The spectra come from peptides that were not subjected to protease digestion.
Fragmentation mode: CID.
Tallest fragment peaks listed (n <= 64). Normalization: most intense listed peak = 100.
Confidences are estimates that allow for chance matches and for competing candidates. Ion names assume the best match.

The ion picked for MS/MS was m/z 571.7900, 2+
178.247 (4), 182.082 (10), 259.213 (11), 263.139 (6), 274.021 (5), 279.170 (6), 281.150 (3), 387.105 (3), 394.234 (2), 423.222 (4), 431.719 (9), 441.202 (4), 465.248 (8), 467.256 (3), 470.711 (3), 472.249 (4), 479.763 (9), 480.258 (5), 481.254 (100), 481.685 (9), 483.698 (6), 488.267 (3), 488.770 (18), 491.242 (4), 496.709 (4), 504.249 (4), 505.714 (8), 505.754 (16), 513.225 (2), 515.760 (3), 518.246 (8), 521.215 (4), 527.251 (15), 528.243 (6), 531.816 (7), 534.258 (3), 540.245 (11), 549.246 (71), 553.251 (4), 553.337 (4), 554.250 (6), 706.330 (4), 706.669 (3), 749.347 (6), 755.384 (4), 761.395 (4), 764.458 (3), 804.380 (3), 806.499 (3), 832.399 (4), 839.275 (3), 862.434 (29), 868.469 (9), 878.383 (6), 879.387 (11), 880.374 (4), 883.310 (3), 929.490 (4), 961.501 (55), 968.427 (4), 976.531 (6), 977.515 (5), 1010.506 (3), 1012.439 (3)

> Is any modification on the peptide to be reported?
No modifications to list.

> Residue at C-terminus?
Y, tyrosine.

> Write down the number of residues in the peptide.
9 residues in total.

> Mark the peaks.
* 182.082 = y1 +Y
* 281.150 = y2 +V
* 394.234 = y3 +L
* 534.258 = b4
* 749.347 = b6 +SQ
* 862.434 = b7 +L
* 961.501 = b8 +V
* 263.139 = y2-H2O

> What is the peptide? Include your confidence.
QELYSQLVY (fairly confident, 85%) / KDEGTAFLVY (doubtful, 5%)